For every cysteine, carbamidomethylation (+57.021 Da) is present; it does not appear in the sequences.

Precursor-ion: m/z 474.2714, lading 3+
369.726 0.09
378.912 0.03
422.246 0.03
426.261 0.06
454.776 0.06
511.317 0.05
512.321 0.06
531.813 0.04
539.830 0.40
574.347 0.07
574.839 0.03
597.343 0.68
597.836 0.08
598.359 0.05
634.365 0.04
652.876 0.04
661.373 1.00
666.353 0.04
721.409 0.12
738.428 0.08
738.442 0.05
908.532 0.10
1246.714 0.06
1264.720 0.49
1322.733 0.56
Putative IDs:
1. VGAN(deam)GLGLPVNRPR - 99%
Calculated monoisotopic mass: 1419.7946 Da; Error: -1.6 ppm; Explained intensity: 75%; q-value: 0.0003
Ion assignments: 738.442 (y6), 369.726 (y6++), 426.261 (y7++), 908.532 (y8), 454.776 (y8++), 511.317 (y9++), 539.830 (y10++), 597.343 (y11++), 1264.720 (y12), 422.246 (y12+++), 661.373 (y13++), 1246.714 (b13), 721.409 (y6-NH3), 666.353 (b8-NH3)

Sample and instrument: The protease used was trypsin. Data were collected on timsTOF HT.